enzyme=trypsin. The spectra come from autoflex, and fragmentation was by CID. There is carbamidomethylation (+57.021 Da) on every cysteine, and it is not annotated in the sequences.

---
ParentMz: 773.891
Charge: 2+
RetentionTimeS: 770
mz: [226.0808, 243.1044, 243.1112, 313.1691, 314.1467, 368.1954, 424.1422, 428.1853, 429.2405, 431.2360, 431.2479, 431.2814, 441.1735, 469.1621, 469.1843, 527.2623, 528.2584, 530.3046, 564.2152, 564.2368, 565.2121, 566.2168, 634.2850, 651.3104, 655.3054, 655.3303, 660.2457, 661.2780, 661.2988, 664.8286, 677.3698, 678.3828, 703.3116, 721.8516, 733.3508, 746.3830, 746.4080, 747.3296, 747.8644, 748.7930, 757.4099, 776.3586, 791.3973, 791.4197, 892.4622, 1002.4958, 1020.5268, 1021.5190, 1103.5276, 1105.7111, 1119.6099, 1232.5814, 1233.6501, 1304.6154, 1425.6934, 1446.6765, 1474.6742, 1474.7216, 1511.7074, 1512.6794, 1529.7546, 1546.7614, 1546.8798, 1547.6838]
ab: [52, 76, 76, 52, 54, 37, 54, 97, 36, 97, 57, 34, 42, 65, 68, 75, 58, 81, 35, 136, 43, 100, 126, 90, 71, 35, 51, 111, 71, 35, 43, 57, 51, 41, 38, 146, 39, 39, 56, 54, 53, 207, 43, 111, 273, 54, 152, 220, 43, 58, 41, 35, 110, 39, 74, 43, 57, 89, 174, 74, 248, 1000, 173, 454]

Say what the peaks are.
431.2360 is y_3; 530.3046 is y_4; 677.3698 is y_5; 791.4197 is y_6; 892.4622 is y_7; 1020.5268 is y_8; 1119.6099 is y_9; 1233.6501 is y_10; 243.1112 is b_2; 314.1467 is b_3; 428.1853 is b_4; 527.2623 is b_5; 655.3054 is b_6; 1002.4958 is y_8-H2O; 226.0808 is b_2-NH3

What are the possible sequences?
NQANVQTNFVQQR [99%]

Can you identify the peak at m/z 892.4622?
The ion at m/z 892.4622 is y_7, corresponding to the last 7 residues (TNFVQQR), charge 1+.

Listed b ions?
b2, b3, b4, b5 and b6.

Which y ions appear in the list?
y3, y4, y5, y6, y7, y8, y9 and y10.